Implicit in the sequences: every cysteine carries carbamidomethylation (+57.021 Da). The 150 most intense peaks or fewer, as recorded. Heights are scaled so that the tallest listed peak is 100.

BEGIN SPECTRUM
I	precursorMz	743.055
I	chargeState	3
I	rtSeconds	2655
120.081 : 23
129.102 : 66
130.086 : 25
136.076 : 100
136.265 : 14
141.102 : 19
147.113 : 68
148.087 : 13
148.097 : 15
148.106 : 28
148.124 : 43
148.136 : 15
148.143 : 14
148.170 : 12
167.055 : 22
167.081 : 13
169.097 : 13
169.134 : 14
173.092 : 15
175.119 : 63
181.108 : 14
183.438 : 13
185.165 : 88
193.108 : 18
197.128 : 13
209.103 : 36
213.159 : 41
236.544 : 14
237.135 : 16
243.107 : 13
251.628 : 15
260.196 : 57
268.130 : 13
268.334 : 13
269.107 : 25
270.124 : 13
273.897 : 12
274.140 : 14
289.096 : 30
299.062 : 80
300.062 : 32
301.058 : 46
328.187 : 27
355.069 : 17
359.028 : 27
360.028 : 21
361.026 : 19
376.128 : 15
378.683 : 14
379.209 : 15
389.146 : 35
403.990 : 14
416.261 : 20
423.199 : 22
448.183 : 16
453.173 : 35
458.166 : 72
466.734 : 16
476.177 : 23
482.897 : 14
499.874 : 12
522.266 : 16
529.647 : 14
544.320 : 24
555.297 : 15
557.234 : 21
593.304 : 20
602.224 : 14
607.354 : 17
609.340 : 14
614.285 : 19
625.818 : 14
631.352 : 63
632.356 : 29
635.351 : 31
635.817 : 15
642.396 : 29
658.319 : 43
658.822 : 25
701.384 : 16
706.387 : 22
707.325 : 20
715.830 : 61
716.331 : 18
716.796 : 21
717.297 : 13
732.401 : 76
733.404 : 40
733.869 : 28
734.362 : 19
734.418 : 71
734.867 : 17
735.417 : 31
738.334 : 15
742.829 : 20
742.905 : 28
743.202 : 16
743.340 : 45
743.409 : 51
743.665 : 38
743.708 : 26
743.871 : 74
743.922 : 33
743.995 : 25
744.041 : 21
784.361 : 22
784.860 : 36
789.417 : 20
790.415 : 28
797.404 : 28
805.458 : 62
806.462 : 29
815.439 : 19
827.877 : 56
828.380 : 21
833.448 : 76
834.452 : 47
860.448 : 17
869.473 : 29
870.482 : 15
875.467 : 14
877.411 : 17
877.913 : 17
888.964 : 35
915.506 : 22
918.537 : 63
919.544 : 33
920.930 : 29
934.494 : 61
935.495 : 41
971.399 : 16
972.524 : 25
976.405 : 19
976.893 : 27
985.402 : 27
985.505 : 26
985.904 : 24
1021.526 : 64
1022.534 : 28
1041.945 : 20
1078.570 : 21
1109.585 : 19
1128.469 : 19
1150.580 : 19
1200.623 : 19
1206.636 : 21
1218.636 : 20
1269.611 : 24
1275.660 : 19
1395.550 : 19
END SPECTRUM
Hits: {"LVDVAHVAICQSTTTSQQIR": "secure, 99%"}
PTMs: only the fixed ones
Monoisotopic mass: 2226.1427 Da
Explained intensity: 30%
Cleavages seen: 15 of 19
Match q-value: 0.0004
Species: Escherichia coli
Measured neutral mass: 2226.143 Da
Residues whose order the peaks leave open: L1-V2, V4-H6, Q18-I19
Fragment annotation: y1 (175.119), y3 (416.261), y4 (544.320), y5 (631.352), y6 (732.401), y7 (833.448), y8 (934.494), y9 (1021.526), b2 (213.159), b3 (328.187), b6 (635.351), b7 (734.418), b8 (805.458), b9 (918.537), b10 (1078.570), b11 (1206.636), y7-H2O (815.439), b12-H2O (1275.660), a2 (185.165), a6 (607.354), CQS internal (376.128), AHVA internal (379.209), DVAH internal (423.199), y5 isotope (632.356), y6 isotope (733.404), b7 isotope (735.417), b8 isotope (806.462), y7 isotope (834.452), b9 isotope (919.544), y8 isotope (935.495), y9 isotope (1022.534)
Probable co-eluting peptide: HAEDPTPLVCHGSWPGVITR, charge 3, m/z 743.70; its peaks: b2 (209.103), b4 (453.173), y6 (642.396), y8 (915.506), y9 (972.524), y10 (1109.585), y11 (1269.611)

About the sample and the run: Species of origin: Escherichia coli. Conditions of this sample: run type: fraction series; strain: K12; material: cells; treatment: photo-leucine labelling and in-cell UV crosslinking; dose: 0.75 mM photo-leucine; time: 22 h growth; medium: M9 minimal medium with 0.2% glucose; extract: membrane fraction, crosslinked peptides enriched by SCX and SEC; fraction: SCX20_SEC10. The sample was digested using trypsin. What were the spectra measured on? Orbitrap Fusion Lumos.